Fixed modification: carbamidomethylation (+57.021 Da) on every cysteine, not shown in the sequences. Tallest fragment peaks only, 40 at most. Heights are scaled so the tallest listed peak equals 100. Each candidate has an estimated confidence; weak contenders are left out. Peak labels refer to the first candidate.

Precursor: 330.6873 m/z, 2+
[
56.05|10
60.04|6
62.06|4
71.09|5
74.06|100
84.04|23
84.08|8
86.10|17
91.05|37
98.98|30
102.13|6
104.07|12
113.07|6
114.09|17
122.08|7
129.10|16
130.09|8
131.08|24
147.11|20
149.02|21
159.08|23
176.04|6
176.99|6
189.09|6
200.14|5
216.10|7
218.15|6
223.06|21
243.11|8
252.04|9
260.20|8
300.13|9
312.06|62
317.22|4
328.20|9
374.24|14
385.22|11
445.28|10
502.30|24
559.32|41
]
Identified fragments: 147.11 is y1 +K; 260.20 is y2 +I; 317.22 is y3 +G; 374.24 is y4 +G; 445.28 is y5 +A; 502.30 is y6 +G; 559.32 is y7 +G; 159.08 is b2 +TG; 216.10 is b3 +G; 129.10 is y1-H2O; 130.09 is y1-NH3; 74.06 is a1; 131.08 is a2; 243.11 is internal GGAG; 84.08 is immonium K-NH3; 86.10 is immonium L/I
Peptide: TGGAGGIK
Estimated confidence: confident, 99%
Calculated monoisotopic mass: 659.3602 Da
Mass error: -0.3 ppm
Explained intensity: 50%
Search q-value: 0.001
Protein: Heme oxygenase HugZ (hugZ, O25087)
Neutral mass: 659.360 Da

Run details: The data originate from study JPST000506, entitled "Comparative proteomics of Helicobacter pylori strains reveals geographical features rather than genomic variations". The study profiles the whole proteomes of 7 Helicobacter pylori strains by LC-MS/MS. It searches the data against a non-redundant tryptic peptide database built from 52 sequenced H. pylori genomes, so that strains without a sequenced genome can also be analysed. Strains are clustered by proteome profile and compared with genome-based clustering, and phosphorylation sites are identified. Digest: trypsin.